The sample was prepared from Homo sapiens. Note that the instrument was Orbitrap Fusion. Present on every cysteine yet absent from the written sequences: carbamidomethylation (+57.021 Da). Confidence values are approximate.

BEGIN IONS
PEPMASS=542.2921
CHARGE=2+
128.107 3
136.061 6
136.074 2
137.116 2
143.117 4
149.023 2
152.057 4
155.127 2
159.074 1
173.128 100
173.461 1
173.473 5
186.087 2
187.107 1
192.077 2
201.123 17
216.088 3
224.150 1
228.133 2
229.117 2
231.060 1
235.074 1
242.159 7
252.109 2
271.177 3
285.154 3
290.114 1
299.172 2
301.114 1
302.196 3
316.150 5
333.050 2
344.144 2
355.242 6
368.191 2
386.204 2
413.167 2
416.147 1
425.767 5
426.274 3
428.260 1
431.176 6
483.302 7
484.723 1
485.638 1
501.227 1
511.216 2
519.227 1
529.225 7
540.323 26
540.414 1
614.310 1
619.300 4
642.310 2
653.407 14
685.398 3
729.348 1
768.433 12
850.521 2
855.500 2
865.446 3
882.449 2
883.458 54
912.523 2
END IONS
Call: SIDDIGGALSK[Label:13C(6)15N(2)] (99%)
Elemental formula: C39[13C]6H78N10[15N]2O18 | Explained intensity: 74% | Bond coverage: 8 of 10 | Source protein: Hemoglobin subunit zeta (HBZ, P02008) | Protein positions: 73-83 | Neutral mass: 1082.570 Da
Assignments:
- 137.116: y1-H2O
- 155.127: y1
- 173.128: a2
- 186.087: internal GGA
- 201.123: b2
- 224.150: y2-H2O
- 228.133: internal IGG
- 229.117: internal ID
- 231.060: internal DD
- 242.159: y2
- 299.172: internal IGGA
- 316.150: b3
- 344.144: internal IDD
- 355.242: y3
- 413.167: b4-H2O
- 431.176: b4
- 483.302: y5
- 540.323: y6
- 653.407: y7
- 768.433: y8
- 865.446: y9-H2O
- 883.458: y9